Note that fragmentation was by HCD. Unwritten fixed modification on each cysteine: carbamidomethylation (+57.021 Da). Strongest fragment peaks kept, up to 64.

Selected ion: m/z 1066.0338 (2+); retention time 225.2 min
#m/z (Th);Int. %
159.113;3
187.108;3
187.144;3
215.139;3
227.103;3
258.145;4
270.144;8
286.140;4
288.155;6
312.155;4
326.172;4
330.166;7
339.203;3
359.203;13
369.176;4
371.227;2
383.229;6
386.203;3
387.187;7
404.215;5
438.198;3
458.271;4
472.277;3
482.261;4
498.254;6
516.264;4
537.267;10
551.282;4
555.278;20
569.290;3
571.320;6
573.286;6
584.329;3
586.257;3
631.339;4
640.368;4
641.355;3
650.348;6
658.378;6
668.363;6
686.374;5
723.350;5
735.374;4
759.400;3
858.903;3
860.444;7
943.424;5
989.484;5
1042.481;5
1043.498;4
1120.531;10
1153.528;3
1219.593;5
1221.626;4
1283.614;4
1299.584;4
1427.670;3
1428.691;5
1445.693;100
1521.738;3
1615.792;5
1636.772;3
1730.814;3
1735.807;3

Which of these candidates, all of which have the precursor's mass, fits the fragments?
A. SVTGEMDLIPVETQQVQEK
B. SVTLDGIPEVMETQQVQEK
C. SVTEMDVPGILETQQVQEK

It is B, SVTLDGIPEVMETQQVQEK.

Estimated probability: 99%
Fragment assignments:
y3 +QEK: 404.215
y5 +QV: 631.339
y6 +Q: 759.400
y7 +T: 860.444
y8 +E: 989.484
y9 +M: 1120.531
y10 +V: 1219.593
y12 +PE: 1445.693
y12++: 723.350
y14 +GI: 1615.792
y15 +D: 1730.814
b2 +SV: 187.108
b3 +T: 288.155
b5 +LD: 516.264
b6 +G: 573.286
b7 +I: 686.374
y2-H2O: 258.145
y3-H2O: 386.203
y3-NH3: 387.187
y12-H2O: 1427.670
b3-H2O: 270.144
b4-H2O: 383.229
b5-H2O: 498.254
b6-H2O: 555.278
b7-H2O: 668.363
a2: 159.113
a7: 658.378
TL-CO internal: 187.144
TL internal: 215.139
PE internal: 227.103
LDG internal: 286.140
TLD-H2O internal: 312.155
PEV internal: 326.172
TLD internal: 330.166
PEVME internal: 586.257